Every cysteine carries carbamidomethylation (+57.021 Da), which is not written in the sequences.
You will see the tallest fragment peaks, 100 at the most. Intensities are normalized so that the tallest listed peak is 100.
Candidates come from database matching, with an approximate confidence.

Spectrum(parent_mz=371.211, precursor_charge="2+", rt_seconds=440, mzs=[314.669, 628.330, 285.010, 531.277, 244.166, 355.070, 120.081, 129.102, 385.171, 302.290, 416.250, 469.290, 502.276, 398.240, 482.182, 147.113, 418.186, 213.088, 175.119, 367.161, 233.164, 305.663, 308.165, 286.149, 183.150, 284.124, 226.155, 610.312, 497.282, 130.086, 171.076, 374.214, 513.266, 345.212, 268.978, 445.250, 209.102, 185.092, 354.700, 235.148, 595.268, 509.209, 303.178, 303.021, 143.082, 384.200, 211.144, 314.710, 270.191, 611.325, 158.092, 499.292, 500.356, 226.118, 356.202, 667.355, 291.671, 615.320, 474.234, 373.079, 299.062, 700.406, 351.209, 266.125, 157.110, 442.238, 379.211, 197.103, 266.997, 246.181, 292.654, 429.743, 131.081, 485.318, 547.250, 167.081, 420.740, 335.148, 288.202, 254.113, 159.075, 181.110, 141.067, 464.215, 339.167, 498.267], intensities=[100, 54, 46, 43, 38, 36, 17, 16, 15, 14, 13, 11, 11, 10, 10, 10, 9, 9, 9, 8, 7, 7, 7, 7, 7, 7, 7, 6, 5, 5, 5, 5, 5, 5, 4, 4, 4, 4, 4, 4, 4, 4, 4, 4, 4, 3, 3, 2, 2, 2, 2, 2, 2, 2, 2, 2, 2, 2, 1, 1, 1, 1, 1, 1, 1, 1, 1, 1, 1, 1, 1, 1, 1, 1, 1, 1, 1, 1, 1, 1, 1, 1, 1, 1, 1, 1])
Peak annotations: 147.113 [y1 +K], 244.166 [y2 +P], 531.277 [y5 +EAS], 628.330 [y6 +P], 314.669 [y6++], 211.144 [b2 +IP], 129.102 [y1-H2O], 130.086 [y1-NH3], 226.155 [y2-H2O], 513.266 [y5-H2O], 305.663 [y6-H2O++], 183.150 [a2], 131.081 [internal AS-CO], 141.067 [internal AS-H2O], 159.075 [internal AS], 167.081 [internal SP-H2O], 185.092 [internal SP], 385.171 [internal PEAS]
Candidates:
  IPEASPK [0.65]

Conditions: The sample was taken from Homo sapiens. The sample: material: sural nerve. The digest was prepared with trypsin. MS instrument: Q Exactive HF | fragmentation: HCD.